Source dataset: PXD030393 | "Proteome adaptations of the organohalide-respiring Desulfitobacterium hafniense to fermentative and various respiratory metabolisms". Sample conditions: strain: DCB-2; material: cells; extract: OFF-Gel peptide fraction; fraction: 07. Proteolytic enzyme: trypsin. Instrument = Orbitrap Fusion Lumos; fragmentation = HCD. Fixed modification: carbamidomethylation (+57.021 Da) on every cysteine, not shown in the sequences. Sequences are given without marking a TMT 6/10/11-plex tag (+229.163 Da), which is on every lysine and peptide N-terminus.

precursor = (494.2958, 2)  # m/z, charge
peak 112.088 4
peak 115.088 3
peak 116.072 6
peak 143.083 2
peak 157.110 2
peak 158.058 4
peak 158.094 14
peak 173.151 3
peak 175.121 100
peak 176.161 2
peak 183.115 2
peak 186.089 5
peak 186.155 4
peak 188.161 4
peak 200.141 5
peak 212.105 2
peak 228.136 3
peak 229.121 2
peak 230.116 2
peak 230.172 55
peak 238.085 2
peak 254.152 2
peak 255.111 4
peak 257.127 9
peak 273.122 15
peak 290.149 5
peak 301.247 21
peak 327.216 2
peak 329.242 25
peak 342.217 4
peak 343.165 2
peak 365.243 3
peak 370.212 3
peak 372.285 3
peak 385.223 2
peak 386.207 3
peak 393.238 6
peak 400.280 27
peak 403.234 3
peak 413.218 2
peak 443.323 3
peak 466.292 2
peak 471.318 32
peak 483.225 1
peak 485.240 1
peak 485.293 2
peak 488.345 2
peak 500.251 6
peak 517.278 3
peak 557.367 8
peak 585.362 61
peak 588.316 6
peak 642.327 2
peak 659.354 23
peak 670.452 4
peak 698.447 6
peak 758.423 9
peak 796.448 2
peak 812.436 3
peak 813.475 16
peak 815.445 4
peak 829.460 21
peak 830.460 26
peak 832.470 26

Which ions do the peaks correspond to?
  175.12 y1
  290.15 y2
  403.23 y3
  517.28 y4
  588.32 y5
  659.35 y6
  329.24 b1
  400.28 b2
  471.32 b3
  585.36 b4
  698.45 b5
  813.48 b6
  157.11 y1-18
  158.09 y1-17
  273.12 y2-17
  385.22 y3-18
  386.21 y3-17
  500.25 y4-17
  642.33 y6-17
  796.45 b6-17
  301.25 a1
  372.29 a2
  443.32 a3
  557.37 a4
  670.45 a5
  485.29 prec-18^2+
  115.09 AA-28 internal
  143.08 AA internal
  186.09 AN internal
  200.14 NI-28 internal
  228.14 NI internal
  229.12 ID internal
  257.13 AAN internal
  343.17 NID internal
  370.21 AANI internal
  112.09 immonium R-17
  230.17 intact tag

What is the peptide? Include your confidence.
VAANIDR (prob. 99%)

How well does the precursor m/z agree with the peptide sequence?
Since the calculated m/z is 494.2929, the error works out to +5.9 ppm.

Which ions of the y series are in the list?
y1, y2, y3, y4, y5 and y6.

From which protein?
Prepilin-type N-terminal cleavage/methylation domain-containing protein (Dhaf_3556, B8FQB3), residues 56 to 62.